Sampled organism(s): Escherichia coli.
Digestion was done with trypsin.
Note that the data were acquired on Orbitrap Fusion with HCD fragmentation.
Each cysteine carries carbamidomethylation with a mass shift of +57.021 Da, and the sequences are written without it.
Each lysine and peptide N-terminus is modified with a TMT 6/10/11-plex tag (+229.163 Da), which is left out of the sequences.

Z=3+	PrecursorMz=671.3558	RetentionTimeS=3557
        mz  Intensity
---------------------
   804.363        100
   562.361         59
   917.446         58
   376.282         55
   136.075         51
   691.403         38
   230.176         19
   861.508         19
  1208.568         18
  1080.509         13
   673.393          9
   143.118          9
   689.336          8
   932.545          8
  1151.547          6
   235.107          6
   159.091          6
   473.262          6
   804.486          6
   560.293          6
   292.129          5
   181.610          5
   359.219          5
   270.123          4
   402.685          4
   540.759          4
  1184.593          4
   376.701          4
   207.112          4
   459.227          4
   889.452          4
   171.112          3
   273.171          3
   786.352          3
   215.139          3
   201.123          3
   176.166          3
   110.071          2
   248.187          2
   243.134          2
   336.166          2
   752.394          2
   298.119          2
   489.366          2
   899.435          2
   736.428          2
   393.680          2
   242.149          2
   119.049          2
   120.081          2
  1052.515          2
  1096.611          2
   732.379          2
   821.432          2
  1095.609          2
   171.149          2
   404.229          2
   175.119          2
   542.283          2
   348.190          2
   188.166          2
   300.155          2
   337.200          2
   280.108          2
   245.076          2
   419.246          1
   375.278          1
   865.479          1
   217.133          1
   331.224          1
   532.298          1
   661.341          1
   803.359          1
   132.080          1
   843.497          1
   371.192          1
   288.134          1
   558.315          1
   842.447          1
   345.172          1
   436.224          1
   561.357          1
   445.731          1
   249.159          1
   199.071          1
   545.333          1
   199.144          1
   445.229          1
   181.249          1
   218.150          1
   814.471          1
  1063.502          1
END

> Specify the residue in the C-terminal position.
Lysine, K.

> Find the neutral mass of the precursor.
It is 2011.046 Da, since (m/z − 1.00728) × 3 gives that value.

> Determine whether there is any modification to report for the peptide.
No.

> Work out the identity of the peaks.
376.282,y1
562.361,y2
691.403,y3
804.486,y4
861.508,y5
932.545,y6
1095.609,y7
359.219,b1
473.262,b2
560.293,b3
689.336,b4
804.363,b5
917.446,b6
1080.509,b7
1151.547,b8
1208.568,b9
545.333,y2-NH3
273.171,y2-NH3²⁺
673.393,y3-H2O
337.200,y3-H2O²⁺
843.497,y5-H2O
542.283,b3-H2O
786.352,b5-H2O
899.435,b6-H2O
331.224,a1
532.298,a3
661.341,a4
889.452,a6
1052.515,a7
143.118,int GI-CO
171.112,int GI
207.112,int YA-CO
215.139,int IE-CO
235.107,int YA
242.149,int AGI
243.134,int IE
245.076,int ED
292.129,int YAG
300.155,int GIE
371.192,int AGIE
136.075,imm(Y)
159.091,imm(W)
1096.611,y7 13C

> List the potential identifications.
- ENSEDIYAGIEWK (prob. 99%)

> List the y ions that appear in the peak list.
y1, y2, y3, y4, y5, y6 and y7.

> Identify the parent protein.
Isocitrate dehydrogenase [NADP] (icd, P08200), residues 154 to 166.

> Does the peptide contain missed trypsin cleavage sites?
Missed sites: 0.

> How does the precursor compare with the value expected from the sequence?
+7.5 ppm, based on a calculated m/z of 671.3507.